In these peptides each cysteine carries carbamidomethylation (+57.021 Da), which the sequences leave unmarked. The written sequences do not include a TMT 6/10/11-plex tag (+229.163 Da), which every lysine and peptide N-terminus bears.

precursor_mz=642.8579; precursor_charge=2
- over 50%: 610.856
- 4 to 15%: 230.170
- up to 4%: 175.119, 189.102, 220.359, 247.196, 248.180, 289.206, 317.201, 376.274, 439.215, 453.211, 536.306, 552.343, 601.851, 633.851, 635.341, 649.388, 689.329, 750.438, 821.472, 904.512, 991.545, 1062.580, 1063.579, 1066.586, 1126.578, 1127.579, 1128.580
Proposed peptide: SM[Oxidation]ATLCK
Posterior probability: 0.90
Molecular formula: C48[13C]8H99N11[15N]2O16S2
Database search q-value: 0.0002
Matched peaks: 230.170 intact tag | 289.206 a1 | 317.201 b1 | 376.274 y1 | 536.306 y2 | 610.856 p-64^2+ | 633.851 p-18^2+ | 649.388 y3 | 750.438 y4 | 821.472 y5 | 904.512 y6-64

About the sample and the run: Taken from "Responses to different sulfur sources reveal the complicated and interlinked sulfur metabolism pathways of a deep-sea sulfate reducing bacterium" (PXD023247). Sample: Oceanidesulfovibrio marinus. Recorded for this sample: run type: fraction series; strain: CS1; material: cells. The digest was prepared with trypsin. Spectra were acquired by HCD fragmentation; the instrument was Q Exactive Plus.